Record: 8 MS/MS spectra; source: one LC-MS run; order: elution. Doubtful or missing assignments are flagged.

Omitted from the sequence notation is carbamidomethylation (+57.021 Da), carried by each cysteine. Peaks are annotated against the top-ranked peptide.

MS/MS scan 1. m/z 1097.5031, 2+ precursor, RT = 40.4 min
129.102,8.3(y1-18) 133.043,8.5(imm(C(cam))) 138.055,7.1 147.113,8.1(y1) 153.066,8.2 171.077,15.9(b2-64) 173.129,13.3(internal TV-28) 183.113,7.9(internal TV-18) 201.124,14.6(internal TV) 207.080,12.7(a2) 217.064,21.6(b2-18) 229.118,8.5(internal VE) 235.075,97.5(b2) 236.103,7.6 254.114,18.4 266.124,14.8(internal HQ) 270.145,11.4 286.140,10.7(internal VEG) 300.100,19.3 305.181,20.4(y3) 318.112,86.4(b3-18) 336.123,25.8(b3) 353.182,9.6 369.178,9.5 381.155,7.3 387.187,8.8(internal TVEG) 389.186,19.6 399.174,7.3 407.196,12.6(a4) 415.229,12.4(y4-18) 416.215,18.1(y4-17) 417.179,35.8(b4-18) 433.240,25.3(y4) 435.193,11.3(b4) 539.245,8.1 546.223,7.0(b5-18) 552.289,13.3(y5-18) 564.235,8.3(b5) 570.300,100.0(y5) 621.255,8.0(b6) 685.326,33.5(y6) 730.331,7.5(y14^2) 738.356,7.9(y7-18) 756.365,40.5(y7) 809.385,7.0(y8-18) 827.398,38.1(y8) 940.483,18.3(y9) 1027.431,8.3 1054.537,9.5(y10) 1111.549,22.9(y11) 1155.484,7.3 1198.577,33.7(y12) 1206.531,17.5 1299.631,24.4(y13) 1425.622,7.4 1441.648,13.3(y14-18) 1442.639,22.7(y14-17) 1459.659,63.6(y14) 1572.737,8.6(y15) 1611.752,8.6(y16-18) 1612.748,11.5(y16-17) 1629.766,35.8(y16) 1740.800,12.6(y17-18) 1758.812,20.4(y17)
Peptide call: M(+15.99)STVEGICTSGNLAADHQGTK with an M+1 precursor
Match confidence: 99%
Formula: C87H145N27O35S2

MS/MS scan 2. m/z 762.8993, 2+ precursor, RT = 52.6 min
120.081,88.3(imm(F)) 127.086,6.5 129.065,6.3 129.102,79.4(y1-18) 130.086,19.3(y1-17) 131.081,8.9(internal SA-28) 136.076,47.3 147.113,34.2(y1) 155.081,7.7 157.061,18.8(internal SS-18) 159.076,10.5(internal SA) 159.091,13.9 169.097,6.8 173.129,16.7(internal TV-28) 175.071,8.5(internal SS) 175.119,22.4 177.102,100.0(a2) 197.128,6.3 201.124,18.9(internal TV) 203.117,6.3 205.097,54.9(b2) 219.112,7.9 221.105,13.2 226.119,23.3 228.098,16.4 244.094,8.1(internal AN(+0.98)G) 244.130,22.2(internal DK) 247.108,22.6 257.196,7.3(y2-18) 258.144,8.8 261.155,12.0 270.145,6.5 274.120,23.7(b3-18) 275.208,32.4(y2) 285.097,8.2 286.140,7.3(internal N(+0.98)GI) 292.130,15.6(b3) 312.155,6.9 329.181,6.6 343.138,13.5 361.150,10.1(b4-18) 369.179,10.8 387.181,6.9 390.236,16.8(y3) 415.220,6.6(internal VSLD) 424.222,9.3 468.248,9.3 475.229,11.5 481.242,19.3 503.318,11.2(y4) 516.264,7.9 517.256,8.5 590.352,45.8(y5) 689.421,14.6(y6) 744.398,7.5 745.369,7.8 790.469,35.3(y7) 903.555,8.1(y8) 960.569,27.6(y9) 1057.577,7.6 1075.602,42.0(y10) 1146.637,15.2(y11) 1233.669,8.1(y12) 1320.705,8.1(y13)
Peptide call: GFSSAN(+0.98)GITVSLDKK
Match confidence: 99%
Formula: C66H109N17O24

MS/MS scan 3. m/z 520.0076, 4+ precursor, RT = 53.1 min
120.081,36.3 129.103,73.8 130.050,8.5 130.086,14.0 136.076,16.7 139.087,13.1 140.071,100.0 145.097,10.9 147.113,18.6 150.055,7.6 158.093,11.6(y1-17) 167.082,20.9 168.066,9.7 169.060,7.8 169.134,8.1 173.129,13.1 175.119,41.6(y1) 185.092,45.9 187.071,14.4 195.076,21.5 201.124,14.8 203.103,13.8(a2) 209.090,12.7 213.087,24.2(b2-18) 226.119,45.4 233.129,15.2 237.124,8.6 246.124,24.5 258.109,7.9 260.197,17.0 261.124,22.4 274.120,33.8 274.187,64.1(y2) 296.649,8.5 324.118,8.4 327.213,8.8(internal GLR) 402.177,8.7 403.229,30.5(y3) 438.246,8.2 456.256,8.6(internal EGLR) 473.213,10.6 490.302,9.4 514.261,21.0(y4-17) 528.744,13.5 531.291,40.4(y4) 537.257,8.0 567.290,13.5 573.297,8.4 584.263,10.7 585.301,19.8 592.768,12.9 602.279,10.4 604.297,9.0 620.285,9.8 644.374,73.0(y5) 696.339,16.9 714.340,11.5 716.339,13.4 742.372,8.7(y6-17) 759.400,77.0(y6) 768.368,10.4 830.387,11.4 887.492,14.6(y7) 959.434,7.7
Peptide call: ETEGLREEMNKDLQEVR with an M+1 precursor
Match confidence: 85%
Could also be: anything else (15%)
Formula: C84H142N26O33S

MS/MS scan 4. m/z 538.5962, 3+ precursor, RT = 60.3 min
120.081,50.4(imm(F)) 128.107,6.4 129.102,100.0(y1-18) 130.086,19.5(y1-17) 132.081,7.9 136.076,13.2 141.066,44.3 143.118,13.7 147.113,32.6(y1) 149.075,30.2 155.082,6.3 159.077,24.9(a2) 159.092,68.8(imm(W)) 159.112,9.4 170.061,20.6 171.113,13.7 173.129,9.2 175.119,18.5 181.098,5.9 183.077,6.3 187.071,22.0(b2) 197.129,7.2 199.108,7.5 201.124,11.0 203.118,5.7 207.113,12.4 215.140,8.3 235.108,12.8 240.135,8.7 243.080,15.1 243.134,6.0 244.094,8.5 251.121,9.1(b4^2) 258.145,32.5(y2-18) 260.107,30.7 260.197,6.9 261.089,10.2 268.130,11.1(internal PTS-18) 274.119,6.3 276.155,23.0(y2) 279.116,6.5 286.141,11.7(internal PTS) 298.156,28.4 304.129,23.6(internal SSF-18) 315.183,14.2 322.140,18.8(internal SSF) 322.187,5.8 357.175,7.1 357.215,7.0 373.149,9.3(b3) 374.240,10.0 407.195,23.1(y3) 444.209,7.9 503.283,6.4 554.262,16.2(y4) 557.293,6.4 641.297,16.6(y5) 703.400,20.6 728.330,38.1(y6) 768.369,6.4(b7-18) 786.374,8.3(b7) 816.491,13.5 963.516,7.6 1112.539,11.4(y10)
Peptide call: ADWKPTSVSSFMEK with an M+1 precursor
Match confidence: 99%
Formula: C72H109N17O23S

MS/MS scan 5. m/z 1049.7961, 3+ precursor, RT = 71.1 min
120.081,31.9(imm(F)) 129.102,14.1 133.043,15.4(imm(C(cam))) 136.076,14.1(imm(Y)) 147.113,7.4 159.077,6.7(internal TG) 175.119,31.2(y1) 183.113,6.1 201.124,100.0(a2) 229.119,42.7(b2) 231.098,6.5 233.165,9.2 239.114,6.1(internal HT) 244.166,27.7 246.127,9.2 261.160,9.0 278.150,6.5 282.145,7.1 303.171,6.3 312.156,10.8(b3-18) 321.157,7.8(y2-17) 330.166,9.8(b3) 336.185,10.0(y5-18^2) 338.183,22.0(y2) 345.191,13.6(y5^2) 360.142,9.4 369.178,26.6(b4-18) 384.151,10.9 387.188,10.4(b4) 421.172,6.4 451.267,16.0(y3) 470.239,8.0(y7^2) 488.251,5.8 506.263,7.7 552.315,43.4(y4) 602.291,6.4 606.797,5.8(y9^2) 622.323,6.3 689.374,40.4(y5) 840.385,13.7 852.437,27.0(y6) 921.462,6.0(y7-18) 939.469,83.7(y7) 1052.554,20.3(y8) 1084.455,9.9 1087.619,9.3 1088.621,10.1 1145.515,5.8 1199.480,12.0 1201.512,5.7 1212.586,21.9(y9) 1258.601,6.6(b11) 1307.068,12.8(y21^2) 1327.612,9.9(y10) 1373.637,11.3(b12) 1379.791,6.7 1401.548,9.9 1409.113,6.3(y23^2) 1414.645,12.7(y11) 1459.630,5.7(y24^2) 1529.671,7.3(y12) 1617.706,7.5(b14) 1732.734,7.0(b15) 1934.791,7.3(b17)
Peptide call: DLTGFPDRLNEDEDDSDCISYHTIYR with an M+1 precursor
Match confidence: 99%
Formula: C133H196N36O51S

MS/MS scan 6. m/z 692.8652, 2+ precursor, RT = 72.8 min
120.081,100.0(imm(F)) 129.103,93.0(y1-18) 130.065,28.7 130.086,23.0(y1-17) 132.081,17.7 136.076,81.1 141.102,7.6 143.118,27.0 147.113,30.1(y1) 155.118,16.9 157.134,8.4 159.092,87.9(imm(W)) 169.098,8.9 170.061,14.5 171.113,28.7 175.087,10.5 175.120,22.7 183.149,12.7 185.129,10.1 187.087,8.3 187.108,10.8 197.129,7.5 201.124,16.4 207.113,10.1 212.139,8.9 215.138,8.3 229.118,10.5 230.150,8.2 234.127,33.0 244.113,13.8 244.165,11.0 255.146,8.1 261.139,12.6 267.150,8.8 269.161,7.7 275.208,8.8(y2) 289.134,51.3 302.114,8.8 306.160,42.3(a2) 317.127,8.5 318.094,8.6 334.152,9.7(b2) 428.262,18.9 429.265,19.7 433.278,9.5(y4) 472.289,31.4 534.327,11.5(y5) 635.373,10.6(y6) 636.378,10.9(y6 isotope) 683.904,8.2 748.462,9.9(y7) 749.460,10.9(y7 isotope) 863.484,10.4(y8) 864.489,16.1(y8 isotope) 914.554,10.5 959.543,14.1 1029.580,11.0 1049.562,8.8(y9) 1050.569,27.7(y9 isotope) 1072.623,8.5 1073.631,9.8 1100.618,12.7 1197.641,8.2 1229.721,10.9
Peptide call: WFWDLTTGTKK with an M+2 precursor
Match confidence: 99%
Formula: C67H95N15O17

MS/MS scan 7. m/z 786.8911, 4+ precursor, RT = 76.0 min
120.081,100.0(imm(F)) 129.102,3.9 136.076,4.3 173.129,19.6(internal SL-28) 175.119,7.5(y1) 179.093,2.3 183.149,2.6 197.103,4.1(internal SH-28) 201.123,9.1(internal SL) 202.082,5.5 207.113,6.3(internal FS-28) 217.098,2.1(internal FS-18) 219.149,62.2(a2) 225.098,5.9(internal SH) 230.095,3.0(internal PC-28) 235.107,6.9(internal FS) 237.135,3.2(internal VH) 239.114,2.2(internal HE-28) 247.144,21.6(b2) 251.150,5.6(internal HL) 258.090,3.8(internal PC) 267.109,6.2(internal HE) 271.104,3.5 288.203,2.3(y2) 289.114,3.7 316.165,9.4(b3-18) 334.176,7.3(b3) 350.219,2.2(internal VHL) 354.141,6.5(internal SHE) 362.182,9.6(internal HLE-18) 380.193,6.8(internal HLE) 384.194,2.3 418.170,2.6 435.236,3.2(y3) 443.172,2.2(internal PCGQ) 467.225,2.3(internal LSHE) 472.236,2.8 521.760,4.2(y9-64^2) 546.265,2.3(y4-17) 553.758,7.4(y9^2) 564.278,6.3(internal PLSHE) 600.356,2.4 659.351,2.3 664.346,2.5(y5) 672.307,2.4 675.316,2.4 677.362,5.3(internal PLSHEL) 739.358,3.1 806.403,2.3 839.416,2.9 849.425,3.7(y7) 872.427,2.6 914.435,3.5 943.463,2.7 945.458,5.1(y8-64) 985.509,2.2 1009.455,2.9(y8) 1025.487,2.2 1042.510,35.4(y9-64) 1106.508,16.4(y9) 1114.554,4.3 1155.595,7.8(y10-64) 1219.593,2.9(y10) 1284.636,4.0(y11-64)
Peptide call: VFSLSN(+0.98)SFVHLEPLSHELPCGQTQM(+15.99)IR with an M+1 precursor
Match confidence: 65%
Could also be: VFSLSNSFVHLEPLSHELPCGQTQM(+15.99)IR with an M+2 precursor (25%)
Either deamidation, or the instrument picked a heavier isotope.

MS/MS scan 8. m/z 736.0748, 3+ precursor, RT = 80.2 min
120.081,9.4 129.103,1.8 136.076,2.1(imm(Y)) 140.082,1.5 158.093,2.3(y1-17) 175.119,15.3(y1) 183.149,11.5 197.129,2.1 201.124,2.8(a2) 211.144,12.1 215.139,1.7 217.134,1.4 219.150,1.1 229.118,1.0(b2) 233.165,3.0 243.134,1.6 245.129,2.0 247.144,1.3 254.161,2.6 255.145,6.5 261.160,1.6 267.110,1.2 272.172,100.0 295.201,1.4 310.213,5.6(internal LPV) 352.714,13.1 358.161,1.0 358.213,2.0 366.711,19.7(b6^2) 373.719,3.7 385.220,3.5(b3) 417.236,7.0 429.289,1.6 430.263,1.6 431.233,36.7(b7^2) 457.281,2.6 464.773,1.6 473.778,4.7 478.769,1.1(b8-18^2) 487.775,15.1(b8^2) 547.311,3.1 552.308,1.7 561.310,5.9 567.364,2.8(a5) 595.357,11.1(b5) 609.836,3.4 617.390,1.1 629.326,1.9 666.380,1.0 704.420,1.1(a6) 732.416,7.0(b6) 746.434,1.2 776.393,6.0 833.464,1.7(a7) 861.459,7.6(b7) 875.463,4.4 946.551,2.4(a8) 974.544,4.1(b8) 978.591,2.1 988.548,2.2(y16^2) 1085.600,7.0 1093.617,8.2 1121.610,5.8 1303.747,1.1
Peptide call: DLRPLHELPVSYIQDPRR with an M+2 precursor
Match confidence: 75%
Could also be: anything else (25%)

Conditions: Proteins were proteolysed with trypsin. Fragmentation: HCD; instrument: Q Exactive.